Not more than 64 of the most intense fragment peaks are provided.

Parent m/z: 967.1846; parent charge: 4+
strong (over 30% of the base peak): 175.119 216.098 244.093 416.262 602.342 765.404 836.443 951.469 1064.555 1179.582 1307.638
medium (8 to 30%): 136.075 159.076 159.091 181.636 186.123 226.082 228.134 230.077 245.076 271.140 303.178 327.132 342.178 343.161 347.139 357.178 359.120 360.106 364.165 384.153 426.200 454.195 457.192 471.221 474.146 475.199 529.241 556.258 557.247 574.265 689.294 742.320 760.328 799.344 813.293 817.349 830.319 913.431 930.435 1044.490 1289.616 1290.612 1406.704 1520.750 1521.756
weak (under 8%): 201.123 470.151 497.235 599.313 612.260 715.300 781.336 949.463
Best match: TGGMQVDAGINDEDAGDANEGTNLNVQDIDAYWLQR
Estimated probability: 99%
Chemical formula: C160H245N47O63S | Calculated mass: 3864.7133 Da | Bond coverage: 21 of 35 | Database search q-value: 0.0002 | Neutral mass: 3864.709 Da
Labelled peaks: {"136.075": "Imm-Y", "159.076": "b_2", "159.091": "Imm-W", "175.119": "y_1", "216.098": "b_3", "226.082": "int NE-18", "228.134": "int QV", "230.077": "int ND", "244.093": "int NE", "245.076": "int DE", "303.178": "y_2", "342.178": "int NLN", "343.161": "int QVD", "347.139": "b_4", "357.178": "int QDI", "359.120": "int NDE", "360.106": "int DED", "416.262": "y_3", "474.146": "int NDED", "475.199": "b_5", "556.258": "b_6-18", "574.265": "b_6", "602.342": "y_4", "689.294": "b_7", "742.320": "b_8-18", "760.328": "b_8", "765.404": "y_5", "799.344": "b_9-18", "817.349": "b_9", "836.443": "y_6", "930.435": "b_10", "951.469": "y_7", "1064.555": "y_8", "1179.582": "y_9", "1290.612": "y_10-17", "1307.638": "y_10", "1406.704": "y_11", "1520.750": "y_12", "1521.756": "y_12+i"}

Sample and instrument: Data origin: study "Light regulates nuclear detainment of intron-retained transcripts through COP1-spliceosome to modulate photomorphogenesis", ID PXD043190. The sample material stems from Arabidopsis thaliana. Sample details: genotype: DCS3 overexpression (HA tag); treatment: immunoprecipitation bait DCS3 (HA tag). Enzyme used for proteolysis: trypsin. Acquisition details: instrument Orbitrap Fusion, fragmentation HCD.